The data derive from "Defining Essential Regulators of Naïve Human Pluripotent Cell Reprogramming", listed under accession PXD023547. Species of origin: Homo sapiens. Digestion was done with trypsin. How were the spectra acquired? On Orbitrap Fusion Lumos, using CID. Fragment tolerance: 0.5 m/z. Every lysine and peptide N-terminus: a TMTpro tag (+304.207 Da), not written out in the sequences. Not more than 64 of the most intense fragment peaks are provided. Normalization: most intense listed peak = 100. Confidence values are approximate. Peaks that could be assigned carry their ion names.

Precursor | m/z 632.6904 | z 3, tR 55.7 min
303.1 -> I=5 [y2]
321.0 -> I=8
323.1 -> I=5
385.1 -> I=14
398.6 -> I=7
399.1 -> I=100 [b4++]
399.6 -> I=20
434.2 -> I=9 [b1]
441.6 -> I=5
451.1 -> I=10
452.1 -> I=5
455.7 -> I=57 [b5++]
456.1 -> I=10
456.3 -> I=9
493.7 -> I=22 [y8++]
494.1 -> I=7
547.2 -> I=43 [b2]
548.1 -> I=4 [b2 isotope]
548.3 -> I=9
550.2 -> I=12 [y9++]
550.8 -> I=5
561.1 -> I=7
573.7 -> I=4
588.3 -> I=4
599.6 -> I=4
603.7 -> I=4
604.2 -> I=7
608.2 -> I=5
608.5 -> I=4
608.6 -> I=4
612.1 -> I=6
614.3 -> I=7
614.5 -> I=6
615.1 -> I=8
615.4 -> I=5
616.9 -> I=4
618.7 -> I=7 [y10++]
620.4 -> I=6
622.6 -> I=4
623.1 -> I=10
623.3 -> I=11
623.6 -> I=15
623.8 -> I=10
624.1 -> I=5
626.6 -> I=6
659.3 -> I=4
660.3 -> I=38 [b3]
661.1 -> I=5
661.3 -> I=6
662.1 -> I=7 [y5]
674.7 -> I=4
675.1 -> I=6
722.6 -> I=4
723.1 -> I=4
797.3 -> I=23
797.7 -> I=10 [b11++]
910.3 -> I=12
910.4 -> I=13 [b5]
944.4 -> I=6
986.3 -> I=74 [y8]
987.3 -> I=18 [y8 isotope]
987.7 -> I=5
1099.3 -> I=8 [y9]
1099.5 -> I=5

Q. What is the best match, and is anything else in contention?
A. EILHLPNLTEEQR
Assignment confidence: 99%
Alternatives: none in contention

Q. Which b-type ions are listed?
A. b1, b2, b3, b4, b5 and b11.

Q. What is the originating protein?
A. Immunoglobulin G-binding protein A (spa, P38507, Staphylococcus aureus), residues 284 to 296.